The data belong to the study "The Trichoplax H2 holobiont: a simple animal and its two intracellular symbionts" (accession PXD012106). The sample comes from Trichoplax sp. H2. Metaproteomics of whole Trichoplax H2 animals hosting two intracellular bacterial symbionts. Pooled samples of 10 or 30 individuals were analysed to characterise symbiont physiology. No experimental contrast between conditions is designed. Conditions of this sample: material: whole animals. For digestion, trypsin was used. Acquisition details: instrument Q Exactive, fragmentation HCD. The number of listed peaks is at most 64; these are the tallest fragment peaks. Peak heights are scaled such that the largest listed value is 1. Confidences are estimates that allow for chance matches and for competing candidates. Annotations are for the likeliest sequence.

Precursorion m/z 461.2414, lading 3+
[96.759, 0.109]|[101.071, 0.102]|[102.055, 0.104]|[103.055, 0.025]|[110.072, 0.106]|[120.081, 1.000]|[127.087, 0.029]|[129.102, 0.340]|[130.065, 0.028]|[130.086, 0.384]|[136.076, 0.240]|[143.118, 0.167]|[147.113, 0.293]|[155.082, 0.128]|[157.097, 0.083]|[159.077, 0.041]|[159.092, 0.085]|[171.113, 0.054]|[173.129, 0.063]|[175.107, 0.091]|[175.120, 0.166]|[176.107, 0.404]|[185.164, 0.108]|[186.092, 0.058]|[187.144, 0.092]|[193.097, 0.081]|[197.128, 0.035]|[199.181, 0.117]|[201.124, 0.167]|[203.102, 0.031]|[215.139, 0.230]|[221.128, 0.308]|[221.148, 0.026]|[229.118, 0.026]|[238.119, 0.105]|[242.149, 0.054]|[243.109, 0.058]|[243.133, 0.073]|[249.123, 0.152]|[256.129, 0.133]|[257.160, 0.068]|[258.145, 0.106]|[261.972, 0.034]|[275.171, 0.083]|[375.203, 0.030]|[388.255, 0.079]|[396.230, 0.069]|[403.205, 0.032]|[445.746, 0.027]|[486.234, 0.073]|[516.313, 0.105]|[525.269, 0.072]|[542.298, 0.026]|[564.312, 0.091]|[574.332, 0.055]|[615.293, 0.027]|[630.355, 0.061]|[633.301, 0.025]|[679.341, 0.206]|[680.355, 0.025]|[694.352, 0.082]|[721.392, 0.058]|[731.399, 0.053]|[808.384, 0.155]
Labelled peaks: 101.071 -> imm(Q), 120.081 -> imm(F), 129.102 -> y1-H2O, 130.086 -> y1-NH3, 147.113 -> y1, 221.128 -> a2, 238.119 -> int(TPG-H2O), 249.123 -> b2, 256.129 -> int(TPG), 257.160 -> y2-H2O, 258.145 -> y2-NH3, 275.171 -> y2, 388.255 -> y3, 486.234 -> b5-H2O, 516.313 -> y4, 630.355 -> y5, 633.301 -> b6-H2O, 731.399 -> y6
Rank 1: FTPGTFTNQIQK - 0.99
Modified residues: none; Precursor mass error: -1.0 ppm; Cleavages seen: 7 of 11; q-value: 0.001; Protein: Small ribosomal subunit protein uS2 (TRIADDRAFT_49917, B3RPX6); Position in protein: 103-114; Order taken from the database: F1-T2, P3-F6